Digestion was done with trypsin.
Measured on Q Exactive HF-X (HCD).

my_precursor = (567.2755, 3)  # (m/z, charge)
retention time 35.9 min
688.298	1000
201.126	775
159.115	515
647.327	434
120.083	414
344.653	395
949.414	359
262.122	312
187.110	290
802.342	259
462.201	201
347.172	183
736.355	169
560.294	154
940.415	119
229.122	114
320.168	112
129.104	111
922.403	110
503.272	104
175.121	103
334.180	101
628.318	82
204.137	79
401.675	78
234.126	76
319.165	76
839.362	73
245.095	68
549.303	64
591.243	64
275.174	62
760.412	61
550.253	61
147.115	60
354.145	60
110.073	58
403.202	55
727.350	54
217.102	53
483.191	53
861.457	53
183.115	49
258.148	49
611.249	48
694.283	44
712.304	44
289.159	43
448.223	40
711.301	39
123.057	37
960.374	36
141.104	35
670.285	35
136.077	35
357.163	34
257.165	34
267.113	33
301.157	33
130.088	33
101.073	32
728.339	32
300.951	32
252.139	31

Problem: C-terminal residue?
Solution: That is lysine (K).

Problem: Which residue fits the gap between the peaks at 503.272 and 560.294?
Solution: The spacing comes out at 57.022. That corresponds to glycine (G), residue mass 57.021.

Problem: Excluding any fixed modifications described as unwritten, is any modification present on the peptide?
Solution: The answer is no.

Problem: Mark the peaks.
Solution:
immonium Q 101.073
immonium H 110.073
y1-H2O 129.104
y1-NH3 130.088
y1 147.115
a2 201.126
b2 229.122
y4^2+ 252.139
y2-H2O 257.165
y2-NH3 258.148
y2 275.174
internal SEH 354.145
internal PMQ 357.163
b8-NH3^2+ 462.201
internal SEHE 483.191
y4 503.272
y5 560.294
y11^2+ 628.318
y6 647.327
b6 711.301
y13-H2O^2+ 727.350
y13^2+ 736.355
y7 760.412
b7 839.362
y8 861.457
b8-H2O 922.403
b8 940.415

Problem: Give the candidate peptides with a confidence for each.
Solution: DLSEHEQTLSGPMQK
Match confidence: secure, 99%
Other candidates: -

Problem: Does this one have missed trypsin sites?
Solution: Missed sites: 0.